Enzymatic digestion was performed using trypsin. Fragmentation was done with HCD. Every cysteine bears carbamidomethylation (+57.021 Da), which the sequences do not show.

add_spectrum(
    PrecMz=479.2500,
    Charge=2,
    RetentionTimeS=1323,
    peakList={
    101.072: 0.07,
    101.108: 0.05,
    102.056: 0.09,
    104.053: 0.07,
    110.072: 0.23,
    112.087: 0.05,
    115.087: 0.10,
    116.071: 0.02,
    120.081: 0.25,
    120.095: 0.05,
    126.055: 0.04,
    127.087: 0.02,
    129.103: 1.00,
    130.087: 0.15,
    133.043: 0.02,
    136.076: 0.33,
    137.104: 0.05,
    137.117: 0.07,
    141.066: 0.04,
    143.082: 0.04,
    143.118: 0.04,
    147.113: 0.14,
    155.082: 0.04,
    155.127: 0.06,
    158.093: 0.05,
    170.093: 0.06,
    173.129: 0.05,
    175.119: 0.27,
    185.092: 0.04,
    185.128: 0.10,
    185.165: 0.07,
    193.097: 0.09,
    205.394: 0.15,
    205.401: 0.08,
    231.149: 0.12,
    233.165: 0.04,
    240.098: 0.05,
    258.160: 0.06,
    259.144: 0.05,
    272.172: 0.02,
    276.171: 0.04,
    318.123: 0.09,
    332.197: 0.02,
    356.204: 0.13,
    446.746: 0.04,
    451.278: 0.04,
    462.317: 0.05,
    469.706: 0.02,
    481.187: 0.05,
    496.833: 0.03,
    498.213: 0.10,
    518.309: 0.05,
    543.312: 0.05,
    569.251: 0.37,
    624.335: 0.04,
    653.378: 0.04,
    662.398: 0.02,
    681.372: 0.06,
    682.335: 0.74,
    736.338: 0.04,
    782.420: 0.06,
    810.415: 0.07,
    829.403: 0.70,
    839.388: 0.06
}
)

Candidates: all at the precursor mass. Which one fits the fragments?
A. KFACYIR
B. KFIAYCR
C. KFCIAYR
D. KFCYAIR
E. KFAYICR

B: KFIAYCR.

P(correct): 90%
Interpreted peaks: 101.108 = a1; 112.087 = immonium R-17; 120.081 = immonium F; 133.043 = immonium C(cam); 136.076 = immonium Y; 158.093 = y1-17; 175.119 = y1; 185.128 = int(IA); 258.160 = b2-18; 259.144 = b2-17; 276.171 = b2; 318.123 = y2-17; 332.197 = int(FIA); 481.187 = y3-17; 498.213 = y3; 569.251 = y4; 682.335 = y5; 829.403 = y6